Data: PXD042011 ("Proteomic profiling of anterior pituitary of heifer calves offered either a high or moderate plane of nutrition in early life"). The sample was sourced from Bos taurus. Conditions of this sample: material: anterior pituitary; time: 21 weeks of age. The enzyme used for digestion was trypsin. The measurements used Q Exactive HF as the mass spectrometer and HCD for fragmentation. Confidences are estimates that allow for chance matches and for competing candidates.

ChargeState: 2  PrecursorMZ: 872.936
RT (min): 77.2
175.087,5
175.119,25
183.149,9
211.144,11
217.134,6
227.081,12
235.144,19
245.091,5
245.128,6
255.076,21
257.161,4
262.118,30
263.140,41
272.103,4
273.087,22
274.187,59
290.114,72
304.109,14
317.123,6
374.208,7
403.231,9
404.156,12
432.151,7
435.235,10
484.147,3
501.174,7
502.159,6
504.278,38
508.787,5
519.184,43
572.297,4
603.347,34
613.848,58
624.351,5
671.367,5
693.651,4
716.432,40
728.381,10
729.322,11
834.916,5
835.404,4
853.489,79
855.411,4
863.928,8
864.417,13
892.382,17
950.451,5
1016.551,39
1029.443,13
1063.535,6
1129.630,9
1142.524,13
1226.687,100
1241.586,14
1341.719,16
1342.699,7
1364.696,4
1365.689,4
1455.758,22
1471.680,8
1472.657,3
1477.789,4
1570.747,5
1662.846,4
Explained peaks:
175.119 → y1
274.187 → y2
403.231 → y3
504.278 → y4
603.347 → y5
716.432 → y6
853.489 → y7
1016.551 → y8
1129.630 → y9
1226.687 → y10
613.848 → y10++
1341.719 → y11
671.367 → y11++
1455.758 → y12
728.381 → y12++
290.114 → b2
404.156 → b3
519.184 → b4
729.322 → b6
892.382 → b7
1029.443 → b8
1142.524 → b9
1241.586 → b10
1471.680 → b12
1570.747 → b13
257.161 → y2-NH3
272.103 → b2-H2O
501.174 → b4-H2O
502.159 → b4-NH3
262.118 → a2
863.928 → precursor-H2O++
864.417 → precursor-NH3++
183.149 → int. PL-CO
211.144 → int. PL
317.123 → int. W(ox)N
374.208 → int. PLY
432.151 → int. W(ox)ND
624.351 → int. PLYHL
Assignment: SW(ox)NDPLYHLVTEVR (confidence 75%)